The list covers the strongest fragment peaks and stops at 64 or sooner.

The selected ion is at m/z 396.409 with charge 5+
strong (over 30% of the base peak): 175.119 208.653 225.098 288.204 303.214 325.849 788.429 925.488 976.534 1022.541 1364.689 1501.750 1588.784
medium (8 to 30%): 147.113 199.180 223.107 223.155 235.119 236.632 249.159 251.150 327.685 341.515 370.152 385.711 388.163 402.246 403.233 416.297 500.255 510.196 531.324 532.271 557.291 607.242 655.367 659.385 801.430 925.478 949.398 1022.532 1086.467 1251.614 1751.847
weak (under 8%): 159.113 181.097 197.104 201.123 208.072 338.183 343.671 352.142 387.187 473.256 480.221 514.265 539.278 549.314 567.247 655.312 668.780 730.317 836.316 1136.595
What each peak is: 175.119 -> y1, 303.214 -> y2, 416.297 -> y3, 208.653 -> y3^2+, 531.324 -> y4, 659.385 -> y5, 788.429 -> y6, 925.488 -> y7, 1022.541 -> y8, 341.515 -> y8^3+, 1136.595 -> y9, 1251.614 -> y10, 1364.689 -> y11, 1501.750 -> y12, 1588.784 -> y13, 1751.847 -> y14, 385.711 -> y6-H2O^2+, 199.180 -> a2, 197.104 -> int(SH-CO), 223.155 -> int(HL-CO), 225.098 -> int(SH), 235.119 -> int(PH), 251.150 -> int(HL), 338.183 -> int(SHL), 370.152 -> int(YSH-H2O), 388.163 -> int(YSH), 480.221 -> int(HLDN), 510.196 -> int(HEQD)
Leading candidate: ILYSHLDNPHEQDIKR [confident, 99%]
Calculated mass: 1977.0068 Da; Intensity explained: 61%; Backbone bonds with an ion: 14 of 15

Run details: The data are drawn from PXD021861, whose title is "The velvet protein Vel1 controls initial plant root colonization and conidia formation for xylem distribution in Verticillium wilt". The sample was obtained from Verticillium dahliae JR2. Sample details: strain: JR2; material: mycelium; medium: potato dextrose medium; time: 72 h growth; extract: GFP-Trap affinity pull-down. Proteins were proteolysed with trypsin. Run on Q Exactive HF. Fragments with a clear isotope pattern were recalculated as singly charged ions.